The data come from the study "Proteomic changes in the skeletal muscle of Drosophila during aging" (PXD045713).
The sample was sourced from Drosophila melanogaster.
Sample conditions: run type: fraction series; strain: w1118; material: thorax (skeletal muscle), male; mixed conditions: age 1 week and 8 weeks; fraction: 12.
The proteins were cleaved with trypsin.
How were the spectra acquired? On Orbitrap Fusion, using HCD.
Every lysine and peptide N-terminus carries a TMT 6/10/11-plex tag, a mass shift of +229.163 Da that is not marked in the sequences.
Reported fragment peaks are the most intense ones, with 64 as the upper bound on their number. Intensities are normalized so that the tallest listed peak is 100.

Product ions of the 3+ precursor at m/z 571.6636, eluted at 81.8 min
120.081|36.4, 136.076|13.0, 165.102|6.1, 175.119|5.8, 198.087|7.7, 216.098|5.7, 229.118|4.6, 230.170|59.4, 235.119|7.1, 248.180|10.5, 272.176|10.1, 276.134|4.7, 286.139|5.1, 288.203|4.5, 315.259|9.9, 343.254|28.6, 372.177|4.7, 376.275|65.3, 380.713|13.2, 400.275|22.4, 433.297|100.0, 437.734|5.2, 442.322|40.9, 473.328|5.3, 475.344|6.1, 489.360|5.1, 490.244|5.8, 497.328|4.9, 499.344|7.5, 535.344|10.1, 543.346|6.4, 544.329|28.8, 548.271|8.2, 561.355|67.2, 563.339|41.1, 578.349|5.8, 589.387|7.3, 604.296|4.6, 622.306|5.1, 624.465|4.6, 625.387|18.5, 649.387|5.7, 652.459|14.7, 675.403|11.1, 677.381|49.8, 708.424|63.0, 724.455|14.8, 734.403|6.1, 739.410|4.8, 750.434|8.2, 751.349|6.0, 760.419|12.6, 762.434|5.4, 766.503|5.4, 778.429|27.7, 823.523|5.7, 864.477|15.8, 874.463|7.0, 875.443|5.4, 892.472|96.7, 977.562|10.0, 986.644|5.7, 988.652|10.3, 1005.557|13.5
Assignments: 376.28 -> y1 +K, 433.30 -> y2 +G, 561.36 -> y3 +Q, 708.42 -> y4 +F, 343.25 -> b1 +L, 400.28 -> b2 +G, 563.34 -> b3 +Y, 677.38 -> b4 +N, 778.43 -> b5 +T, 892.47 -> b6 +N, 1005.56 -> b7 +I, 543.35 -> y3-H2O, 544.33 -> y3-NH3, 760.42 -> b5-H2O, 874.46 -> b6-H2O, 875.44 -> b6-NH3, 315.26 -> a1, 535.34 -> a3, 649.39 -> a4, 750.43 -> a5, 864.48 -> a6, 977.56 -> a7, 198.09 -> internal NT-H2O, 216.10 -> internal NT, 276.13 -> internal FQ, 120.08 -> imm(F), 136.08 -> imm(Y), 230.17 -> tag ion
Best match: LGYNTNIFQGK
Assignment confidence: 0.99
Molecular formula: C73[13C]8H127N17[15N]2O21
Calculated monoisotopic mass: 1711.9663 Da
Precursor error: +1.6 ppm
Bonds covered: 10 of 10